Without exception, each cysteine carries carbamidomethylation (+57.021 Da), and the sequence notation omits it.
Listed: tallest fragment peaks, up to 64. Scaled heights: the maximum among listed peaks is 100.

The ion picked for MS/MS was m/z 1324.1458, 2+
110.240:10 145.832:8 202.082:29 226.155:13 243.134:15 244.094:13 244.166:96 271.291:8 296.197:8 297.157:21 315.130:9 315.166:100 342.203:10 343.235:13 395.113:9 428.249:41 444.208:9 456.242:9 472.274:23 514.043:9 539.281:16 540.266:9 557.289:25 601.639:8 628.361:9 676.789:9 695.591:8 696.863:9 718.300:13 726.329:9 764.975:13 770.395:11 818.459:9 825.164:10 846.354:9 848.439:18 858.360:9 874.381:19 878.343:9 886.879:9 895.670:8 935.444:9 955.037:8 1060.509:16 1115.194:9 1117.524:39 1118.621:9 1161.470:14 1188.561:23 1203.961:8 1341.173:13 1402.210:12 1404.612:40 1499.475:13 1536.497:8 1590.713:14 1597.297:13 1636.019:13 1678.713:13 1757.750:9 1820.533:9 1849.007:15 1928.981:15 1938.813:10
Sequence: NSLLEVNEASSVSEAGPDQTFEVPK
P(correct): 0.90
Modifications: none | Formula: C113H179N29O44 | Precursor mass error: +4.1 ppm | Cleavages seen: 9 of 24 | Measured neutral mass: 2646.277 Da
Ion assignments:
315.166: b3
244.166: y2
428.249: b4
202.082: b2
557.289: b5
472.274: y4
297.157: b3-H2O
848.439: y7
539.281: b5-H2O
343.235: y3
718.300: int(PDQTFE)
226.155: y2-H2O
770.395: b7
342.203: int(LEV)
540.266: b5-NH3
456.242: int(LEVN)
315.130: int(NEA)

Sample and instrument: The material is from Homo sapiens. Recorded for this sample: clinical group: histologically normal; time: adult; material: CD8+ T cells; extract: basic reversed-phase peptide fractionation; method: basic reversed-phase fractionation, LTQ Orbitrap Elite; fraction: 04. The digesting enzyme was trypsin. Peptides were fragmented with HCD.